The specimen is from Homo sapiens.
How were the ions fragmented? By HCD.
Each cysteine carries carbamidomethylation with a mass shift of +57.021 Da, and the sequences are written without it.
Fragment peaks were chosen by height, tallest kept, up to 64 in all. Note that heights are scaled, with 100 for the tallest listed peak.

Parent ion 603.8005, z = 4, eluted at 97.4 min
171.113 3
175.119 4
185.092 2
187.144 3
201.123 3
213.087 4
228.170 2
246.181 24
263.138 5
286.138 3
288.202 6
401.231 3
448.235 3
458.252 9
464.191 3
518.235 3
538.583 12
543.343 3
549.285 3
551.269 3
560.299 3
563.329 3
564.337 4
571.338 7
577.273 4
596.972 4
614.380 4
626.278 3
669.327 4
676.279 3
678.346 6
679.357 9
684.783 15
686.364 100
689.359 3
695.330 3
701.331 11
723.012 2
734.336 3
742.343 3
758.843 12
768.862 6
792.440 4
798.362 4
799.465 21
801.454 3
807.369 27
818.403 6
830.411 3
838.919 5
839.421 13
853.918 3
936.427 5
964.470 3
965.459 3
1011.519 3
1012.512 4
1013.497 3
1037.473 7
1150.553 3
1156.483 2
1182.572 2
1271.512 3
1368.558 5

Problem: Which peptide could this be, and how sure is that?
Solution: RIMGLDLPDGGHLTHGYMSDVK
Est. probability: 99%

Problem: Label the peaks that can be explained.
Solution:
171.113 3 GL internal
175.119 4 ?
185.092 2 PD-CO internal
187.144 3 ?
201.123 3 b3++
213.087 4 PD internal
228.170 2 y2-H2O+
246.181 24 y2+
263.138 5 ?
286.138 3 GLD internal
288.202 6 ?
401.231 3 b3+
448.235 3 y4+
458.252 9 b4+
464.191 3 PDGGH internal
518.235 3 ?
538.583 12 y15+++
543.343 3 a5+
549.285 3 ?
551.269 3 ?
560.299 3 ?
563.329 3 ?
564.337 4 ?
571.338 7 b5+
577.273 4 PDGGHL internal
596.972 4 ?
614.380 4 ?
626.278 3 ?
669.327 4 b6-NH3+
676.279 3 ?
678.346 6 ?
679.357 9 b13-H2O++
684.783 15 ?
686.364 100 b6+
689.359 3 ?
695.330 3 ?
701.331 11 y13++
723.012 2 b20+++
734.336 3 ?
742.343 3 y6+
758.843 12 y14++
768.862 6 ?
792.440 4 ?
798.362 4 y15-H2O++
799.465 21 ?
801.454 3 ?
807.369 27 y15++
818.403 6 ?
830.411 3 ?
838.919 5 ?
839.421 13 ?
853.918 3 ?
936.427 5 y8+
964.470 3 ?
965.459 3 ?
1011.519 3 b9+
1012.512 4 ?
1013.497 3 ?
1037.473 7 y9+
1150.553 3 y10+
1156.483 2 ?
1182.572 2 ?
1271.512 3 ?
1368.558 5 ?

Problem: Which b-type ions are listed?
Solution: b3, b4, b5, b6, b9 and b20.

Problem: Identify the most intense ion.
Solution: m/z 686.364 is b6+: the first 6 residues (RIMGLD), charge 1+.